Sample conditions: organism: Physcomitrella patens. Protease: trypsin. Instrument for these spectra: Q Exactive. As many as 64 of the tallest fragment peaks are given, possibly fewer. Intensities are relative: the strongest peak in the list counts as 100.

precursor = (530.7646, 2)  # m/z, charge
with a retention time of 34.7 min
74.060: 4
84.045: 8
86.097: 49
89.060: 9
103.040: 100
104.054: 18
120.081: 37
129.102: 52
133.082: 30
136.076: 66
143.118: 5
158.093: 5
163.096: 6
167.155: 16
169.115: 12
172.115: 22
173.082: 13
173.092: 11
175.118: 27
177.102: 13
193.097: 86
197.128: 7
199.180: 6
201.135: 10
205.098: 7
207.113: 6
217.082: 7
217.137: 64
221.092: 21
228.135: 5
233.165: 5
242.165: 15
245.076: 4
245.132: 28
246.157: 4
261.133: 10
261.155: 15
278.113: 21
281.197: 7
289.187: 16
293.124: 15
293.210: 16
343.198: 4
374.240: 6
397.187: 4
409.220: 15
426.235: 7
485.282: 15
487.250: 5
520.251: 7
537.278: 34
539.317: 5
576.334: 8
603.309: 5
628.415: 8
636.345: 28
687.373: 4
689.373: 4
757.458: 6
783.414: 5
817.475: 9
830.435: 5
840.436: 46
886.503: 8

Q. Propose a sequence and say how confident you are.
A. GYGFVQYAR (confidence 99%)

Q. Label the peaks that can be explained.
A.
175.118,y1 +R
246.157,y2 +A
409.220,y3 +Y
537.278,y4 +Q
636.345,y5 +V
783.414,y6 +F
840.436,y7 +G
221.092,b2 +GY
278.113,b3 +G
158.093,y1-NH3
520.251,y4-NH3
193.097,a2
84.045,Q-NH3 immonium
120.081,F immonium
136.076,Y immonium

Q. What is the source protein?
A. RRM domain-containing protein (A0A7I4FTW8, Physcomitrium patens), residues 401 to 409; number of other genes with the same peptide: 2.

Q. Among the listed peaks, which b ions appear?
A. b2 and b3.

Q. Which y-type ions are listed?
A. y1, y2, y3, y4, y5, y6 and y7.

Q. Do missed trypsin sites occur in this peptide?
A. No site was missed.